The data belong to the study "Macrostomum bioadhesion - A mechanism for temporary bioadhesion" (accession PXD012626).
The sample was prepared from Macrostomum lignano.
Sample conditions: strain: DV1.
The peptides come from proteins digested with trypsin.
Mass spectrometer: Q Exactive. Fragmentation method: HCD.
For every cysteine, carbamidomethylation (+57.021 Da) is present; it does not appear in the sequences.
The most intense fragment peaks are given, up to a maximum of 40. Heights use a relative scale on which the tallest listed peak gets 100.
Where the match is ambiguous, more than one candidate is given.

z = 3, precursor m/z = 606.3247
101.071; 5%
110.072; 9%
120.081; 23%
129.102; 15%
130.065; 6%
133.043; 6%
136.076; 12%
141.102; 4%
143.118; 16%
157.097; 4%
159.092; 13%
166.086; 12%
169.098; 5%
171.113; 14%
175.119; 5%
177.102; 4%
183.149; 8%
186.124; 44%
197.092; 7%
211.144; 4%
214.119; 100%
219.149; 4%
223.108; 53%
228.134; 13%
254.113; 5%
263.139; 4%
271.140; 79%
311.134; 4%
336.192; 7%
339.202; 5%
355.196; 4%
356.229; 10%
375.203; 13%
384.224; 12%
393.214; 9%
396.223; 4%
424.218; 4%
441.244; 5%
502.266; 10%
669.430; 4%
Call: SPNRYWLCAAAGPIIK, low, 60%
Precursor neutral mass: 1815.952 Da
Peak labels: a3 (271.140), y1-H2O (129.102), immonium W (159.092), immonium Y (136.076), immonium C(cam) (133.043), a2 (157.097), y7 (669.430)